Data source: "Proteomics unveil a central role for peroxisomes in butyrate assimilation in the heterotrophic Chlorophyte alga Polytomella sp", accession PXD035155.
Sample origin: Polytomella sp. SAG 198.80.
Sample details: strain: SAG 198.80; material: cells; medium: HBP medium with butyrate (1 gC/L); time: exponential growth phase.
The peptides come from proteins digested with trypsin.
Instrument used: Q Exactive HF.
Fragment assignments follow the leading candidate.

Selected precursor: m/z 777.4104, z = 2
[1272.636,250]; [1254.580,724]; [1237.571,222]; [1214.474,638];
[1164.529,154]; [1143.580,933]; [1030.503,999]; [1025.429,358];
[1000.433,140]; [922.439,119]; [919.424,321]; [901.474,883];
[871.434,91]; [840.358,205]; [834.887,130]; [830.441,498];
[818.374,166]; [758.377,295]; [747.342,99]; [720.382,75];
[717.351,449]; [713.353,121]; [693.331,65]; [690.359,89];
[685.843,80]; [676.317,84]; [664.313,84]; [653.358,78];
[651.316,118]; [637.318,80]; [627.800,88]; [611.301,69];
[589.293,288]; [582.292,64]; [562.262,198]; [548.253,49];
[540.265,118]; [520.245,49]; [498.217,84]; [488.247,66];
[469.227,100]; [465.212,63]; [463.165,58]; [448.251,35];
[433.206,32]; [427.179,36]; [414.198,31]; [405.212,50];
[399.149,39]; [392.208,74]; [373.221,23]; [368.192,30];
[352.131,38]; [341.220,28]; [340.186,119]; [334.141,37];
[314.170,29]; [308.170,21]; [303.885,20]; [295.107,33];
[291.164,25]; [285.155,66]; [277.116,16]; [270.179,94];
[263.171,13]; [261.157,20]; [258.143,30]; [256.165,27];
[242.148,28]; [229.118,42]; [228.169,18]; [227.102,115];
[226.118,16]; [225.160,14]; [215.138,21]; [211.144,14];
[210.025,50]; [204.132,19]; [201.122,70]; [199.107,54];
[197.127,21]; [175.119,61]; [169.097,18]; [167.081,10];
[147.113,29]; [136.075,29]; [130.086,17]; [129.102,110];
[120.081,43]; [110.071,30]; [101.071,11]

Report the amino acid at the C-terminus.
Residue: arginine (R).

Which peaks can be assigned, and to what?
175.12 y1, 488.25 y4, 589.29 y5, 717.35 y6, 830.44 y7, 901.47 y8, 1030.50 y9, 1143.58 y10, 1272.64 y11, 653.36 b6, 314.17 internal-LEA, 340.19 internal-PEL, 414.20 internal-QTPS, 469.23 internal-PELE, 540.27 internal-PELEA, 101.07 imm(Q)

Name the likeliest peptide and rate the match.
IAPELEALQTPSER
Match probability: 99%

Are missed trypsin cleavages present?
Zero.

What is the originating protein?
Cytochrome b-c1 complex subunit 7 (PPAR00522_LOCUS2184, A0A6U0U149, Polytomella parva), residues 78 to 91.

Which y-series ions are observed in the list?
y1, y4, y5, y6, y7, y8, y9, y10 and y11.